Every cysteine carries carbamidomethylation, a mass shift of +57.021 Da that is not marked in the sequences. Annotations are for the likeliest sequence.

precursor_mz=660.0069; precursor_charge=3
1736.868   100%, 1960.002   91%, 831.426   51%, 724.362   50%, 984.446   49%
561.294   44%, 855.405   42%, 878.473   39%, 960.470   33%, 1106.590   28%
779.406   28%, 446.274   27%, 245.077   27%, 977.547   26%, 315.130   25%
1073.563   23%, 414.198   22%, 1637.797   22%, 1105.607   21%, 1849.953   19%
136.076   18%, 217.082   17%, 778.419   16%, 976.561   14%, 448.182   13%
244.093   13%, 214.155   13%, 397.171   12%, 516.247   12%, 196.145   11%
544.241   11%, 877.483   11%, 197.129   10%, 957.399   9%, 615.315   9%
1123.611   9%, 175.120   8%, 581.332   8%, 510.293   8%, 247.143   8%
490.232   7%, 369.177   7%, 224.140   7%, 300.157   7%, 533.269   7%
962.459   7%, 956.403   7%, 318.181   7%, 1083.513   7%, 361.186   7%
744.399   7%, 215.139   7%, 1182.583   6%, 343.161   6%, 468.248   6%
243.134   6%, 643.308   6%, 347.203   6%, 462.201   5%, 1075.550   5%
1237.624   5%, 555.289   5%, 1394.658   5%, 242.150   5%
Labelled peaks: 175.12 -> y1, 347.20 -> y3, 446.27 -> y4, 561.29 -> y5, 724.36 -> y6, 855.41 -> y7, 984.45 -> y8, 1083.51 -> y9, 1182.58 -> y10, 1394.66 -> y12, 1637.80 -> y14, 1736.87 -> y15, 1849.95 -> y16, 242.15 -> b2, 1123.61 -> b10, 224.14 -> b2-H2O, 778.42 -> b7-H2O, 779.41 -> b7-NH3, 877.48 -> b8-H2O, 878.47 -> b8-NH3, 976.56 -> b9-H2O, 977.55 -> b9-NH3, 1105.61 -> b10-H2O, 1106.59 -> b10-NH3, 1237.62 -> b11-NH3, 214.16 -> a2, 136.08 -> immonium Y
Proposed sequence: QLVSRPDVVEMYDVTAR, 0.99
Chemical formula: C85H140N24O28S
Error: -0.0 ppm
Cleavages seen: 13 of 16
Neutral mass: 1976.999 Da

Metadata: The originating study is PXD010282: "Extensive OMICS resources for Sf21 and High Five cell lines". The study covers Spodoptera frugiperda and Trichoplusia ni. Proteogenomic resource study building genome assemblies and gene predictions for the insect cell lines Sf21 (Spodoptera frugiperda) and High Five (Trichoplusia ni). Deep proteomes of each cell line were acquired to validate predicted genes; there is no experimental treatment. Sample conditions: strain: High Five; material: cells; extract: tryptic peptides, high pH reversed-phase prefractionated; method: MaxQuant Andromeda peak list, HCD FTMS. The proteins were cleaved with trypsin. Processing: isotope clusters collapsed and converted to charge 1; other peaks left as measured.